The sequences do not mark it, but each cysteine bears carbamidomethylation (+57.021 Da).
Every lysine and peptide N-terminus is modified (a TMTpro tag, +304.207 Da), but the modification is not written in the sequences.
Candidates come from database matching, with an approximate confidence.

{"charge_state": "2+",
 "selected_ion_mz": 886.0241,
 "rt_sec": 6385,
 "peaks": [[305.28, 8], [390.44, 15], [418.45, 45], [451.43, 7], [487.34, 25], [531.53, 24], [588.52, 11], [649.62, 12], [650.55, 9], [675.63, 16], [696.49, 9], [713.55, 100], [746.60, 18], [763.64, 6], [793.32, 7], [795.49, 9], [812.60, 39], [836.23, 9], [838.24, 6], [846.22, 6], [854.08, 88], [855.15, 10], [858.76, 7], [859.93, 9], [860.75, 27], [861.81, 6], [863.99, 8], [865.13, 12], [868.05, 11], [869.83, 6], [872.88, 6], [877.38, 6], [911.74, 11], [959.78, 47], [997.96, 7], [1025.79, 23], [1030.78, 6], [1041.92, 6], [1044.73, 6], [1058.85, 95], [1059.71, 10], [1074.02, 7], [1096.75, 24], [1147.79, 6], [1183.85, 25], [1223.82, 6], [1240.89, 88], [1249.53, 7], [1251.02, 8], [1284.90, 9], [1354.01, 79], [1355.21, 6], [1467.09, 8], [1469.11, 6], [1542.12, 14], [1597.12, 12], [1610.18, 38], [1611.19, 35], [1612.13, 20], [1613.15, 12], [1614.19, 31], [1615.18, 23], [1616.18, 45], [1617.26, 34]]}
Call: LLGSANVVPEALQR [0.99]
Modifications: only the fixed ones
Molecular formula: C72[13C]7H136N20[15N]2O23
Calculated mass: 1770.0324 Da
Mass error: +0.7 ppm
Intensity explained: 59%
Bond coverage: 11 of 13
Taxon: Homo sapiens
Precursor neutral mass: 1770.034 Da
Order not fixed by the main ion series: P9-E10, A11-L12
What each peak is: 390.44 a(1)+, 418.45 b(1)+, 487.34 y(4)+, 531.53 b(2)+, 588.52 b(3)+, 675.63 b(4)+, 696.49 y(6)-NH3+, 713.55 y(6)+, 746.60 b(5)+, 812.60 y(7)+, 860.75 b(6)+, 861.81 b(6)+ isotope, 877.38 p-H2O++, 911.74 y(8)+, 959.78 b(7)+, 1025.79 y(9)+, 1030.78 a(8)+, 1041.92 b(8)-NH3+, 1058.85 b(8)+, 1059.71 b(8)+ isotope, 1096.75 y(10)+, 1183.85 y(11)+, 1223.82 y(12)-NH3+, 1240.89 y(12)+, 1284.90 b(10)+, 1354.01 y(13)+, 1469.11 b(12)+, 1597.12 b(13)+

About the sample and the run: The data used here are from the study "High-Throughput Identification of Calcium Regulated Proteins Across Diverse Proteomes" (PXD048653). Sample from Homo sapiens. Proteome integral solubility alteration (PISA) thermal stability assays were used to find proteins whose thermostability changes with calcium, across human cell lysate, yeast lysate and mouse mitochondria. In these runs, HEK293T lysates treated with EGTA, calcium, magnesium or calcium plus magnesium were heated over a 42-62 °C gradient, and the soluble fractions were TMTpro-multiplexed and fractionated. Cleavage enzyme: trypsin. Recorded with CID fragmentation (instrument: Orbitrap Eclipse). The fragment scans are low resolution (about ±0.5 m/z).